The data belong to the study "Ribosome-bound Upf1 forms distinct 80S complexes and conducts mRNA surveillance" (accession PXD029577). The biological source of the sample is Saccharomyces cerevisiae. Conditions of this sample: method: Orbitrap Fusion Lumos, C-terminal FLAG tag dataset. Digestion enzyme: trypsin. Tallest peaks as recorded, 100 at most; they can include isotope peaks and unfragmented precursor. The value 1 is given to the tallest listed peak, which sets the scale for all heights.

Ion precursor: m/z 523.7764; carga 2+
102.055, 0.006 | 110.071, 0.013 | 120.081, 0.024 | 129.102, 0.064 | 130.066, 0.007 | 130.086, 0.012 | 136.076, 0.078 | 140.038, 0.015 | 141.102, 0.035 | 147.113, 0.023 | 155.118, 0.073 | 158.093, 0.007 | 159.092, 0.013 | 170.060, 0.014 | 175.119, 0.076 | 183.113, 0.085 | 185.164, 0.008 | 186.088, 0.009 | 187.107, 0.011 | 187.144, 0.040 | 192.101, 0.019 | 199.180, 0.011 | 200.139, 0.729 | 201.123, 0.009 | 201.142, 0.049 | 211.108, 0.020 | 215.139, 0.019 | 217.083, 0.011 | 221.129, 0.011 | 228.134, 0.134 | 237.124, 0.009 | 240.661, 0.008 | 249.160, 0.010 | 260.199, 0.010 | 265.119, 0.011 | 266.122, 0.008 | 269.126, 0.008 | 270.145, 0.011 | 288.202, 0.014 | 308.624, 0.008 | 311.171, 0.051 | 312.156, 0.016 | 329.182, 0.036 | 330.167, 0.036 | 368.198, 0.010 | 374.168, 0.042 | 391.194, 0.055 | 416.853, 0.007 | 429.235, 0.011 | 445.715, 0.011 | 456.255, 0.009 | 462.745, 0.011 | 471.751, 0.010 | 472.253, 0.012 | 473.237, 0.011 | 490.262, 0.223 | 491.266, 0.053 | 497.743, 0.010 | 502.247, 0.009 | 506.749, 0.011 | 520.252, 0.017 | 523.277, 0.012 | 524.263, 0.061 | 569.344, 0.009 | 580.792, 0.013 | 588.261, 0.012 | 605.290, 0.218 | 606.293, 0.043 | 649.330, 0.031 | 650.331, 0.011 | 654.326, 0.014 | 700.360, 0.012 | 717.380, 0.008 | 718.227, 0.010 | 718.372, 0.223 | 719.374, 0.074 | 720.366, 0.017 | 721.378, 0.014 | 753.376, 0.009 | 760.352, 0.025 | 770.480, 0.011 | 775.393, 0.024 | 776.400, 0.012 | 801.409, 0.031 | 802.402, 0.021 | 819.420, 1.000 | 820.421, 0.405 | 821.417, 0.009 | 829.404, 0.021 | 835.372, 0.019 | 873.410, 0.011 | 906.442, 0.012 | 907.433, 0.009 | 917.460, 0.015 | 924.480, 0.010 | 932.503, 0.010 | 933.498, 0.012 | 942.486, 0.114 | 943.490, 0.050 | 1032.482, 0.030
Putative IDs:
1. NITLDVSER	confident
Modifications: none
Molecular formula: C43H75N13O17
Calculated monoisotopic mass: 1045.5404 Da
Precursor mass error: -2.0 ppm
Backbone bonds with an ion: 7 of 8
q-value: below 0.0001
Organism: Saccharomyces cerevisiae
Precursor neutral mass: 1045.538 Da
Stretches of unproven order: S7-E8
Labelled peaks: 102.055 immonium E, 158.093 y1-NH3, 175.119 y1, 187.107 internal VS, 187.144 internal IT-CO, 200.139 a2, 201.142 a2 isotope, 211.108 b2-NH3, 215.139 internal IT, 217.083 internal SE, 228.134 b2, 237.124 y4-NH3++, 311.171 b3-H2O, 312.156 b3-NH3, 329.182 b3, 330.167 internal TLD, 374.168 y3-NH3, 391.194 y3, 429.235 internal TLDV, 472.253 y4-H2O, 473.237 y4-NH3, 490.262 y4, 491.266 y4 isotope, 588.261 y5-NH3, 605.290 y5, 606.293 y5 isotope, 700.360 y6-H2O, 718.372 y6, 719.374 y6 isotope, 801.409 y7-H2O, 802.402 y7-NH3, 819.420 y7, 820.421 y7 isotope, 932.503 y8